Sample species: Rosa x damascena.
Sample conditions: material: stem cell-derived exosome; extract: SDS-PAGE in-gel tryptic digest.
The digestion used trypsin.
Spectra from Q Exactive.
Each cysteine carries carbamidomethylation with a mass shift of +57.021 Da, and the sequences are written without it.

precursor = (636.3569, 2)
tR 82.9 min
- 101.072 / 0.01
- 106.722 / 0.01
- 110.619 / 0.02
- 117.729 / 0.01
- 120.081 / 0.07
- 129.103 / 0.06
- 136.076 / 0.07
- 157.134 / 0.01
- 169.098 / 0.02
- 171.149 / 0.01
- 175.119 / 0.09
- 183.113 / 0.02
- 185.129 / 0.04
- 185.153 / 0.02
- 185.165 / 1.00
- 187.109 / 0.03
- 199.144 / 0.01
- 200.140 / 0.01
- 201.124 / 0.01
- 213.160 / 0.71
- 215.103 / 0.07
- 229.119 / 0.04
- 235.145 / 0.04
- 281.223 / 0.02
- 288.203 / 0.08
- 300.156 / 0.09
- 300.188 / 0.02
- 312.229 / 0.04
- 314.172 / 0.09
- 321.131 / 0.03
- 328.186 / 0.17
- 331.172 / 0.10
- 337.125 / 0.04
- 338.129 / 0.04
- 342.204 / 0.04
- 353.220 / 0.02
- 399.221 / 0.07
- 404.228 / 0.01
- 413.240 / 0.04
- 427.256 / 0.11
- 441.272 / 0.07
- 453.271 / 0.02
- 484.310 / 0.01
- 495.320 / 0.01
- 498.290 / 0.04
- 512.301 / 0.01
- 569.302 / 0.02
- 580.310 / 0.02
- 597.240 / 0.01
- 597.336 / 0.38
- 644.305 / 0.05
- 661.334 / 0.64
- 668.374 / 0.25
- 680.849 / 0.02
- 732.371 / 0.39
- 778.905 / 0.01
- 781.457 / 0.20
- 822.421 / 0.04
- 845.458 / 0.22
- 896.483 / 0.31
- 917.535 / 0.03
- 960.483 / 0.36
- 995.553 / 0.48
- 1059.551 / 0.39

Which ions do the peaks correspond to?
y1 175.119 | y2 288.203 | y5 661.334 | y5^2+ 331.172 | y6 732.371 | y7 845.458 | y8 960.483 | y9 1059.551 | b2 213.160 | b3 312.229 | b4 427.256 | y5-64 597.336 | y5-17 644.305 | y6-64 668.374 | y7-64 781.457 | y8-64 896.483 | y9-64 995.553 | a2 185.165 | LA-28 internal 157.134 | AP internal 169.098 | VV-28 internal 171.149 | LA internal 185.129 | VD-28 internal 187.109 | VV internal 199.144 | DL-28 internal 201.124 | VD internal 215.103 | DL internal 229.119 | DLA internal 300.156 | VVD internal 314.172 | VDL internal 328.186 | VDLA internal 399.221

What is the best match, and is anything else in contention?
LVVDLAPM[+15.9949]EIR, almost certain, 99%